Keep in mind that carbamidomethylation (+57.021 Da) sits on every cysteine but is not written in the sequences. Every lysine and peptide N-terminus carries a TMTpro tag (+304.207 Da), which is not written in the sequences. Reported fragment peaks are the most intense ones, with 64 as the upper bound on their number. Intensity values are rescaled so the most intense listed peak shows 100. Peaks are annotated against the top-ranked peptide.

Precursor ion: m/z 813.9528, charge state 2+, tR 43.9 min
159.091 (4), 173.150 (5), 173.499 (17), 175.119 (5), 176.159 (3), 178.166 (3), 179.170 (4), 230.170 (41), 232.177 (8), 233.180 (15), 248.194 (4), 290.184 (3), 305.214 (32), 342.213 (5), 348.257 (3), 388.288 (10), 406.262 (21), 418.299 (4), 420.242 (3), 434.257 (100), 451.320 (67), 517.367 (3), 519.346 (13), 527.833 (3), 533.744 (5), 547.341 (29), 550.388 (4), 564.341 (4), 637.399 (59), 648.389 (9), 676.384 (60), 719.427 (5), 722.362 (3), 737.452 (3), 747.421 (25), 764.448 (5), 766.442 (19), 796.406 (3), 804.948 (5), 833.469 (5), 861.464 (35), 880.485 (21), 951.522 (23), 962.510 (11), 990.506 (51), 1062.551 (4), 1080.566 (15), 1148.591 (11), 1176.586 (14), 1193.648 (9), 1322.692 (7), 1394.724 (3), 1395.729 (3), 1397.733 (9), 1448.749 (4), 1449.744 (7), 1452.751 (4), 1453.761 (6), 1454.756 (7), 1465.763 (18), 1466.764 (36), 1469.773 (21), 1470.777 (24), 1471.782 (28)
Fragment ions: {"159.091": "Imm-W", "305.214": "tag ion", "406.262": "a1", "434.257": "b1", "451.320": "y1", "519.346": "a2", "547.341": "b2", "637.399": "y2", "648.389": "a3", "676.384": "b3", "719.427": "a4", "747.421": "b4", "766.442": "y3", "804.948": "prec-H2O^2+", "833.469": "a5", "861.464": "b5", "880.485": "y4", "951.522": "y5", "962.510": "a6", "990.506": "b6", "1062.551": "y6-H2O", "1080.566": "y6", "1148.591": "a7", "1176.586": "b7", "1193.648": "y7"}
Top hit: EIEANEWK
Confidence in the match: 0.99
Elemental formula: C61[13C]14H117N13[15N]4O22; Precursor mass error: +0.0 ppm; Bonds covered: 7 of 7; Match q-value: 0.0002; Taxon: Rattus norvegicus; Order not fixed by the main ion series: none

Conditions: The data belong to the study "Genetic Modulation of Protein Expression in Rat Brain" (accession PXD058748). Biological source: Rattus norvegicus. The sample: material: whole brain. The protein sample was treated with trypsin for digestion. Recorded with HCD fragmentation (instrument: Orbitrap Fusion).